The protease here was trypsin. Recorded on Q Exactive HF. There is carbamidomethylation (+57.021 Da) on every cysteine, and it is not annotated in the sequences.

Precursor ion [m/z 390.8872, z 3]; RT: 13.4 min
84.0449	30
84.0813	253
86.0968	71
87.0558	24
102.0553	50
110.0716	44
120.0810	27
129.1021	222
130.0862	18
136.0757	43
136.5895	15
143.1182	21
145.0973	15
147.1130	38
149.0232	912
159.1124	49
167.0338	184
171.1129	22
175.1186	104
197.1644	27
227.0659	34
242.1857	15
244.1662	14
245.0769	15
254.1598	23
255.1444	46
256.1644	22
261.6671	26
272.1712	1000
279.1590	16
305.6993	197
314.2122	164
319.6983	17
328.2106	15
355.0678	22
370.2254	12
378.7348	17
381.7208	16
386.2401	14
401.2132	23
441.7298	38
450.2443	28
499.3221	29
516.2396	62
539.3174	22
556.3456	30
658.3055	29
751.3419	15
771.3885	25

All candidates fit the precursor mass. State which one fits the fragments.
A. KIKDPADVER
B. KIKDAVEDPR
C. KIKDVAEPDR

Which one? B, KIKDAVEDPR. Matches (b and y ions) = 2 for A, 8 for B and 4 for C.

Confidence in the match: very high
Interpreted peaks:
  175.1186 y1+
  272.1712 y2+
  136.5895 y2++
  516.2396 y4+
  242.1857 b2+
  556.3456 b5+
  328.2106 b6++
  450.2443 b8++
  254.1598 y2-H2O+
  255.1444 y2-NH3+
  539.3174 b5-NH3+
  319.6983 b6-NH3++
  441.7298 b8-NH3++
  84.0449 immonium E-H2O
  84.0813 immonium K-NH3
  86.0968 immonium L/I
  102.0553 immonium E